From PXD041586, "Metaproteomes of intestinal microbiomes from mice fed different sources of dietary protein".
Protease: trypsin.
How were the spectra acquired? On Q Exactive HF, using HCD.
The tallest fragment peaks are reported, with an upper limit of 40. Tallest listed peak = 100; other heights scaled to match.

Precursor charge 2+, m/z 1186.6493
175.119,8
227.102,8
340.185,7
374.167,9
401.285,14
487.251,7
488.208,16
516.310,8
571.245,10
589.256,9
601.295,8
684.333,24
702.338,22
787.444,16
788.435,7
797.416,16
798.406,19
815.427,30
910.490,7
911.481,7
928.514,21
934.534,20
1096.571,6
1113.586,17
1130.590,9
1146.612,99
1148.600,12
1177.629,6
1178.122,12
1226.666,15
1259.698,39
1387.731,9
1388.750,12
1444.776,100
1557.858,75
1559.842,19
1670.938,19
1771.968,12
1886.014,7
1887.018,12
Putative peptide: IPEFNTIIGQLPDFSAIDLIR (99%)
Modified residues: none; Formula: C110H174N26O32; Monoisotopic mass: 2371.2787 Da; Precursor error: +2.2 ppm; Matched intensity: 89%; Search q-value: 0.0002; Residues whose order the peaks leave open: I1-E3, P12-D13, F14-I17
What each peak is:
175.119,8 y1
227.102,8 int PE
340.185,7 b3
374.167,9 int PEF
401.285,14 y3
487.251,7 b4
488.208,16 int PEFN
516.310,8 y4
571.245,10 ?
589.256,9 int PEFNT
601.295,8 b5
684.333,24 b6-18
702.338,22 b6
787.444,16 ?
788.435,7 ?
797.416,16 b7-18
798.406,19 b7-17
815.427,30 b7
910.490,7 b8-18
911.481,7 b8-17
928.514,21 b8
934.534,20 y8
1096.571,6 b10-17
1113.586,17 b10
1130.590,9 ?
1146.612,99 y10
1148.600,12 ?
1177.629,6 precursor-18^2+
1178.122,12 precursor-17^2+
1226.666,15 b11
1259.698,39 y11
1387.731,9 y12
1388.750,12 ?
1444.776,100 y13
1557.858,75 y14
1559.842,19 ?
1670.938,19 y15
1771.968,12 y16
1886.014,7 y17
1887.018,12 y17 isotope